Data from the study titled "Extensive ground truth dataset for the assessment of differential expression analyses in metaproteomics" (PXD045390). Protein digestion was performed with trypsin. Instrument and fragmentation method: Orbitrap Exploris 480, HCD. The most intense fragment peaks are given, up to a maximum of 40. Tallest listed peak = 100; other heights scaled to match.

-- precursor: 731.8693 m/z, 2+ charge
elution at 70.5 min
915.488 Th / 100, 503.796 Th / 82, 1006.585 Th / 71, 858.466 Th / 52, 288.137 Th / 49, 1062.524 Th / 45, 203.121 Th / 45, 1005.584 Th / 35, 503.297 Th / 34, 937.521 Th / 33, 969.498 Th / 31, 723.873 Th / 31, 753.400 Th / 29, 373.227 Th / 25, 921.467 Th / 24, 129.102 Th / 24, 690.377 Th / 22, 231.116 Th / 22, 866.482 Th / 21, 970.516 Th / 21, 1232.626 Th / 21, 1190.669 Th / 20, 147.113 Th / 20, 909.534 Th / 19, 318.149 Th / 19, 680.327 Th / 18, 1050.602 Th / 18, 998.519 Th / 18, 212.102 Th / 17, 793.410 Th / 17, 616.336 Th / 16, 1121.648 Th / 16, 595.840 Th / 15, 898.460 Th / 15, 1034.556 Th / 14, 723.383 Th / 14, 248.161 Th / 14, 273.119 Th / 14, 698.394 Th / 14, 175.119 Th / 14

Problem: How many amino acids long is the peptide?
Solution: Residue count: 15.

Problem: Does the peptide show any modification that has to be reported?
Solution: Yes. To be listed: oxidation on M5.

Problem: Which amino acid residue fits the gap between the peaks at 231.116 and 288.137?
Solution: It works out to 57.021, which fits glycine (G) (residue mass 57.021).

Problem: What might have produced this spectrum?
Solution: MVGLM[Oxidation]GPAGSGQLTK
Confidence: 0.99
Other candidates: -

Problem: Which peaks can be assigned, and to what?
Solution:
* 129.102 = y1-H2O
* 147.113 = y1
* 203.121 = a2
* 231.116 = b2
* 248.161 = y2
* 273.119 = internal-SGQ
* 288.137 = b3
* 318.149 = internal-GLM[Oxidation]
* 690.377 = y7
* 858.466 = y9
* 898.460 = y10-NH3
* 915.488 = y10
* 998.519 = y11-CH4SO
* 1062.524 = y11
* 1232.626 = y13